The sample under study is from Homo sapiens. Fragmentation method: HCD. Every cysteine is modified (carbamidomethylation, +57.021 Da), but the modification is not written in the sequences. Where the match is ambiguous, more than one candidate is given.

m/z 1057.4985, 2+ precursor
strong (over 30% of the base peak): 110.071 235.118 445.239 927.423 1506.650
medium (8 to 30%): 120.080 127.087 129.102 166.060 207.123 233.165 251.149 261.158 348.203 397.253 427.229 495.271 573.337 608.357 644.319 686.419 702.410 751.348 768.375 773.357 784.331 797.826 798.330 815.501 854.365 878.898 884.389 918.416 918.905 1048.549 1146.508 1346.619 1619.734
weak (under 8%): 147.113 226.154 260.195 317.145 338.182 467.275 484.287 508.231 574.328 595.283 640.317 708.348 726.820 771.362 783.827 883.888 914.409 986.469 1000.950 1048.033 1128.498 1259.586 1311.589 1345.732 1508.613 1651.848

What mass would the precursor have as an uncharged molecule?
2112.982 Da, obtained as 2 × (m/z − 1.00728).

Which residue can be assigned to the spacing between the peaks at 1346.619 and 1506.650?
That is a gap of 160.031, so it matches cysteine (C) with carbamidomethylation (residue mass 160.031).

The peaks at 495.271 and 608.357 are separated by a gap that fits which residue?
A gap of 113.086 fits leucine or isoleucine (L/I), residue mass 113.084.

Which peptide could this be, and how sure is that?
IFPHLCSLCNVECSHLK
Certainty: 99%

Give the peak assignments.
110.071 -> imm. H, 120.080 -> imm. F, 129.102 -> y1-H2O, 147.113 -> y1, 207.123 -> int PH-CO, 233.165 -> a2, 235.118 -> int PH, 251.149 -> int HL, 260.195 -> y2, 261.158 -> b2, 338.182 -> int SHL, 348.203 -> int PHL, 397.253 -> y3, 467.275 -> a4, 484.287 -> y4, 495.271 -> b4, 508.231 -> int PHLC, 608.357 -> b5, 644.319 -> y5, 708.348 -> int PHLCSL, 768.375 -> b6, 773.357 -> y6, 878.898 -> y14^2, 918.416 -> y15-H2O^2, 918.905 -> b15-H2O^2, 927.423 -> y15^2, 986.469 -> y8, 1000.950 -> y16^2, 1128.498 -> y9-H2O, 1146.508 -> y9, 1259.586 -> y10, 1346.619 -> y11, 1506.650 -> y12, 1619.734 -> y13
Probable co-eluting peptide: QVQFHQGFGDLAVLKPSNK [z=2] - 445.239 -> y4, 573.337 -> y5, 640.317 -> b5, 686.419 -> y6